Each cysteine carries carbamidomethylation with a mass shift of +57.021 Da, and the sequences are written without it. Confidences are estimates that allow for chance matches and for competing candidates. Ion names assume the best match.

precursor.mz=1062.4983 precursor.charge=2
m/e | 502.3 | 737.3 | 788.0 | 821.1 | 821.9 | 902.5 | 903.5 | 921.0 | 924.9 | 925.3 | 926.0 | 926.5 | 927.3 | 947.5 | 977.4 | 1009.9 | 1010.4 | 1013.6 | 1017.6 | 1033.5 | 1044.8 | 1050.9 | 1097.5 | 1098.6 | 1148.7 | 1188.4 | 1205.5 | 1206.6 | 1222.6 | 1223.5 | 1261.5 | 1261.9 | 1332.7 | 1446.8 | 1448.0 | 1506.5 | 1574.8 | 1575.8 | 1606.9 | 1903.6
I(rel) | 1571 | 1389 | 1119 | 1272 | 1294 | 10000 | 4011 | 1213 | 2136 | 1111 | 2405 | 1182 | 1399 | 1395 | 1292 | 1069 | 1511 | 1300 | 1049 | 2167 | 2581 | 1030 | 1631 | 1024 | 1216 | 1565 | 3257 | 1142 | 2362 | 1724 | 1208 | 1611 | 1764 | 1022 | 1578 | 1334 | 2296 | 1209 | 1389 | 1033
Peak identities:
m/z 502.3: y5
m/z 788.0: y15++
m/z 902.5: y9
m/z 903.5: y9 M+1
m/z 977.4: b8
m/z 1033.5: y10
m/z 1205.5: b10-NH3
m/z 1206.6: b10-NH3 M+1
m/z 1222.6: b10
m/z 1223.5: b10 M+1
m/z 1261.5: y12
m/z 1332.7: y13
m/z 1446.8: y14
m/z 1574.8: y15
m/z 1575.8: y15 M+1
Potential peptides:
- FCLEQNANNMPFGVAQVGK, 0.90
Formula: C92H142N26O28S2 | Theoretical neutral mass: 2122.9928 Da | Explained intensity: 50% | Species: Prymnesium parvum | Neutral mass: 2122.982 Da | Order not fixed by the main ion series: F1-E4, P11-V14, A15-K19

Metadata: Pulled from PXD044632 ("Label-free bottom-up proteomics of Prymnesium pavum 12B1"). This sample is of Prymnesium parvum origin. Sample details: strain: 12B1; material: lyophilized cell pellet; extract: tryptic peptides (urea/SDS lysate). Protein digestion was performed with trypsin. Mass spectrometer Orbitrap Fusion, fragmentation CID. Fragments were measured at unit resolution, so match them within 0.5 m/z.